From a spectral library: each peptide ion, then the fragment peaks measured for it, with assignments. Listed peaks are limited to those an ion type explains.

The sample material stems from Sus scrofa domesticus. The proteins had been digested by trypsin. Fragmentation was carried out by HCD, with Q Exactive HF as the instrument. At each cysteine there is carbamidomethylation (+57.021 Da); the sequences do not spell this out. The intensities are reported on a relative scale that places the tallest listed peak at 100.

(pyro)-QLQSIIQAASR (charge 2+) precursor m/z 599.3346
84.045 12 a1
86.097 21 immonium L/I
101.072 28 immonium Q
158.093 2 y1-NH3
173.128 4 int SI-CO
175.119 12 y1
197.129 16 a2
198.088 22 int QS-H2O
201.124 3 int SI
216.098 3 int QS
225.124 16 b2
242.150 10 int LQ
245.125 4 y2-NH3
262.151 11 y2
313.187 4 int IQA
325.188 4 a3
333.189 10 y3
353.182 44 b3
387.198 2 y4-NH3
404.226 23 y4
412.218 3 a4
422.204 62 b4-H2O
440.214 17 b4
478.270 5 y9-H2O 2+
514.270 4 y5-H2O
515.259 6 y5-NH3
525.303 4 a5
532.284 37 y5
535.289 11 b5-H2O
553.296 3 b5
645.368 100 y6
758.451 13 y7
845.485 26 y8
Assignment confidence: 0.99

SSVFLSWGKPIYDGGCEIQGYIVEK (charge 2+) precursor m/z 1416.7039
256.129 32 b3-H2O
258.145 18 y2-H2O
274.142 27 b3
276.156 16 y2
334.175 17 int SVF
375.224 35 y3
393.213 16 a4
421.208 29 b4
488.310 32 y4
516.283 17 b5-H2O
534.290 19 b5
603.314 17 b6-H2O
621.326 14 b6
651.368 13 y5
708.393 39 y6
789.388 19 b7-H2O
819.427 15 y7-NH3
836.454 21 y7
846.412 17 b8-H2O
1202.643 14 b11
1352.652 50 y12
1467.674 23 y13
1480.755 23 b13
1630.728 18 y14
1823.855 12 y16-NH3
1840.885 100 y16
2026.004 29 y18
Assignment confidence: 0.99